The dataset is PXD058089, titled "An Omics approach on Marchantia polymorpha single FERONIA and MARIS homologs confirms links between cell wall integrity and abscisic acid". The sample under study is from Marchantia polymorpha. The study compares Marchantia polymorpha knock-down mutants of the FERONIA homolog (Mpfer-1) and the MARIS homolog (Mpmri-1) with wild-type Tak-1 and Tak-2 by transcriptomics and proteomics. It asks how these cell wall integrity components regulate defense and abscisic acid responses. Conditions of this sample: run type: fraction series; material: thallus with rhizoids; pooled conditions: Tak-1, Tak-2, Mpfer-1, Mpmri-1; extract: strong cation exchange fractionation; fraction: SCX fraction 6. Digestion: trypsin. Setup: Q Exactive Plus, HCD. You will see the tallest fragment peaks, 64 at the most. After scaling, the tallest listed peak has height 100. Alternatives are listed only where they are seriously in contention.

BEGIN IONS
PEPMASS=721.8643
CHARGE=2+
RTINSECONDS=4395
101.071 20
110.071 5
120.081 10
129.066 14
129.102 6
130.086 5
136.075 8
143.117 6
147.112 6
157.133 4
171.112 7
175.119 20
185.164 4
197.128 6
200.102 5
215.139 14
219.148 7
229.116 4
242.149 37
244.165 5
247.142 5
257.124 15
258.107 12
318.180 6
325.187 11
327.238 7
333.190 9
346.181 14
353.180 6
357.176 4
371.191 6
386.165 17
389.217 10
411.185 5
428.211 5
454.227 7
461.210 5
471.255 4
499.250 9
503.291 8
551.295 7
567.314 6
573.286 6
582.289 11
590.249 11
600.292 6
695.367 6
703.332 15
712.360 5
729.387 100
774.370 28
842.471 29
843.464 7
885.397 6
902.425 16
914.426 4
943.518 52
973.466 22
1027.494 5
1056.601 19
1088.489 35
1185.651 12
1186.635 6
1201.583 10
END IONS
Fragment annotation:
101.07	a2
129.07	b2
175.12	y1
242.15	b3
346.18	y3
428.21	int. LDAQ
461.21	y4
590.25	y5
703.33	y6
774.37	y7
885.40	y8-NH3
902.43	y8
973.47	y9
1088.49	y10
1201.58	y11
Leading candidate: AGLLDAQALEDGNR
Probability: 99%
PTMs: none | Elemental formula: C59H99N19O23 | Intensity explained: 33% | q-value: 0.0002 | Source protein: Late embryogenesis abundant protein LEA-2 subgroup domain-containing protein (AXG93_312s1020, A0A176W7G9) | Organism: Marchantia polymorpha | Neutral mass: 1441.714 Da
Another precursor seems to contribute: GAQELTLPEGASLR (2+), giving b3 257.12, b4 386.17, b5 499.25, y5 503.29, b6 600.29, y7 729.39, y8 842.47, y9 943.52, y10 1056.60